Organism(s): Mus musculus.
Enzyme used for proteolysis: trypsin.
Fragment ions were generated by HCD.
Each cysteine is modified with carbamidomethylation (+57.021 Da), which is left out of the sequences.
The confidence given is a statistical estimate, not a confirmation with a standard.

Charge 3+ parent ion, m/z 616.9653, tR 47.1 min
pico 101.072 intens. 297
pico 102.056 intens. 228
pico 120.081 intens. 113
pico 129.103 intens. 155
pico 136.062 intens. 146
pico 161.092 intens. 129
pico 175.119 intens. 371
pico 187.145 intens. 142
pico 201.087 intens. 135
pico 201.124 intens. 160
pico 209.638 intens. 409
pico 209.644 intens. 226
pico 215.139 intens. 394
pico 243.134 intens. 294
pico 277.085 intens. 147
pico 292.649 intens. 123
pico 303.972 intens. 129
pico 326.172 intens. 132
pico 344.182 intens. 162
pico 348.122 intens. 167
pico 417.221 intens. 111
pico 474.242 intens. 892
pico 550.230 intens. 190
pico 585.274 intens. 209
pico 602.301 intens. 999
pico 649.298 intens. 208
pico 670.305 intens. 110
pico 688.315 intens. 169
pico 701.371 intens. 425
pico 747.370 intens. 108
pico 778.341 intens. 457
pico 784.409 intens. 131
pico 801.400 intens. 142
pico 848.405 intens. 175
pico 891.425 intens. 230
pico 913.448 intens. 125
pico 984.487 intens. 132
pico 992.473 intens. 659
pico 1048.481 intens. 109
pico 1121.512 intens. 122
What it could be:
- TSQEELLAEM[Oxidation]VQGQNR: 0.99
Modifications: oxidation on M10
Monoisotopic mass: 1847.8683 Da
Intensity explained: 50%
Bonds covered: 8 of 15
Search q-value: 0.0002
Protein match: Zinc finger CCCH domain-containing protein 14 (Zc3h14, Q8BJ05)
Position in protein: 389-404
Measured neutral mass: 1847.874 Da
Order taken from the database: T1-L6, A8-E9, Q14-N15
Fragment matches: 101.072 imm Q; 102.056 imm E; 161.092 a2; 175.119 y1; 348.122 int(AEM[Oxidation]); 417.221 y3; 474.242 y4; 585.274 y5-NH3; 602.301 y5; 670.305 b6-H2O; 688.315 b6; 701.371 y6; 784.409 y7-CH4SO; 801.400 b7; 848.405 y7; 913.448 y8-CH4SO; 984.487 y9-CH4SO; 1048.481 y9